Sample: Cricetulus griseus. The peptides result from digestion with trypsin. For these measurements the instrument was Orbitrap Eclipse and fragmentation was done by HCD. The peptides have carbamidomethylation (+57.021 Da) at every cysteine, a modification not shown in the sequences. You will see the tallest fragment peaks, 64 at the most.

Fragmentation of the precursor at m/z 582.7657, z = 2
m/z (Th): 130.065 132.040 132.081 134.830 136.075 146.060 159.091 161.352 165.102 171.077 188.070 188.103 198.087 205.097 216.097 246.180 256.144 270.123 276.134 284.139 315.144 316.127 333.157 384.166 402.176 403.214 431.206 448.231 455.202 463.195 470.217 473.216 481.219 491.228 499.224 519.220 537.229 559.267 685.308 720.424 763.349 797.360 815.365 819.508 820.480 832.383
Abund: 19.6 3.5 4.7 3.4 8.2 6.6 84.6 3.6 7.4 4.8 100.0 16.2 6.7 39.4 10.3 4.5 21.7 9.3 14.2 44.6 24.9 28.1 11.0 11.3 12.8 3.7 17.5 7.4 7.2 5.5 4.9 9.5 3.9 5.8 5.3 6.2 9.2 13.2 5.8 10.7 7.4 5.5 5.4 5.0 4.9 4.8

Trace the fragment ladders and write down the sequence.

The neutral mass calculated from the precursor m/z 582.7657 and charge 2+ is 1163.517 Da.

Beginning at water plus a proton (19.018), read the y ions from the C-terminus:
y1 205.097: +186.079 = W
y2 333.157: +128.060 = Q
y? 763.349: +430.192 = an unassigned stretch
Delta (MH+ - last y): 401.18 = an unassigned stretch

b series, read from the N-terminus, beginning at a proton (1.007):
b2 216.097: +215.090 = a gap, perhaps N + T, or Q + S
b3 402.176: +186.079 = W
b4 499.224: +97.048 = P
b5 685.308: +186.084 = W
b6 832.383: +147.075 = F
The gap from the last b ion to the whole peptide (MH+, less water) is 314.13, which corresponds to a gap, perhaps Q + W

Result: [215.090 Da]WPWFQW, incomplete where a mass is shown.

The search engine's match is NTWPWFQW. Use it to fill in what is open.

- NT: calculated 215.091, observed 215.090
Its calculated mass is 1163.519 Da, and the precursor gives 1163.517.

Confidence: high
Fragment assignments: 159.091 [immonium W] | 188.103 [a2] | 198.087 [b2-H2O] | 205.097 [y1] | 216.097 [b2] | 315.144 [y2-H2O] | 316.127 [y2-NH3] | 333.157 [y2] | 384.166 [b3-H2O] | 402.176 [b3] | 431.206 [PWF internal] | 463.195 [y3-NH3] | 470.217 [WPW internal] | 481.219 [b4-H2O] | 499.224 [b4] | 559.267 [PWFQ internal] | 685.308 [b5] | 763.349 [y5] | 815.365 [b6-NH3] | 832.383 [b6]